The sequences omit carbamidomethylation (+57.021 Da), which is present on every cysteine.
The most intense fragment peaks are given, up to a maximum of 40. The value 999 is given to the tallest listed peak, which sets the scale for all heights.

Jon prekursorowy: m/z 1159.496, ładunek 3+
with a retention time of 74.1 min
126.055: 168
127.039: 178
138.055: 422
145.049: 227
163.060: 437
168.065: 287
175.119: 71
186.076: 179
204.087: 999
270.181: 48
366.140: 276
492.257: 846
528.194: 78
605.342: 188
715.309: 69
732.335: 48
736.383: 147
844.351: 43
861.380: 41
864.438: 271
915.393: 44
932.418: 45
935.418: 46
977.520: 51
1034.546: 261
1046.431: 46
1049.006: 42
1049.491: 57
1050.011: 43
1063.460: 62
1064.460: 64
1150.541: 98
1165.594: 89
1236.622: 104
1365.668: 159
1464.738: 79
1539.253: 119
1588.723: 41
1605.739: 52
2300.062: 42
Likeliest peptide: AMN[+1378.4757]TSQVEAMGIQMLPGYR isolated at M+1
Conf.: 90%
Next best: -
PTMs: an N-glycan of composition HexNAc2Hex6 on N3 | Elemental formula: C140H231N27O68S3 | Calculated mass: 3474.4610 Da | Explained intensity: 80% | Bonds covered: 11 of 18 | Source protein: Procollagen galactosyltransferase 1 (Colgalt1, Q8K297) | Measured neutral mass: 3475.466 Da (M+1 peak) | Order not fixed by the main ion series: A1-Q6, P16-Y18
What each peak is:
126.055: 168 unassigned
127.039: 178 unassigned
138.055: 422 HexNAc fragment
145.049: 227 unassigned
163.060: 437 unassigned
168.065: 287 HexNAc-2H2O
175.119: 71 y_1
186.076: 179 HexNAc-H2O
204.087: 999 HexNAc
270.181: 48 unassigned
366.140: 276 HexHexNAc
492.257: 846 y_4
528.194: 78 Hex2HexNAc
605.342: 188 y_5
715.309: 69 b_7-17
732.335: 48 b_7
736.383: 147 y_6
844.351: 43 b_8-17
861.380: 41 b_8
864.438: 271 y_7
915.393: 44 b_9-17
932.418: 45 b_9
935.418: 46 unassigned
977.520: 51 y_8
1034.546: 261 y_9
1046.431: 46 b_10-17
1049.006: 42 Y0(2+)
1049.491: 57 unassigned
1050.011: 43 unassigned
1063.460: 62 b_10
1064.460: 64 b_10+i
1150.541: 98 Y1(2+)
1165.594: 89 y_10
1236.622: 104 y_11
1365.668: 159 y_12
1464.738: 79 y_13
1539.253: 119 unassigned
1588.723: 41 b_15-17
1605.739: 52 b_15
2300.062: 42 Y1

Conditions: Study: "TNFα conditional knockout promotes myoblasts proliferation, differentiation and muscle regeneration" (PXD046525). The sample was prepared from Mus musculus. The proteins were cleaved with trypsin. MS/MS on Orbitrap Exploris 480, fragmentation by HCD.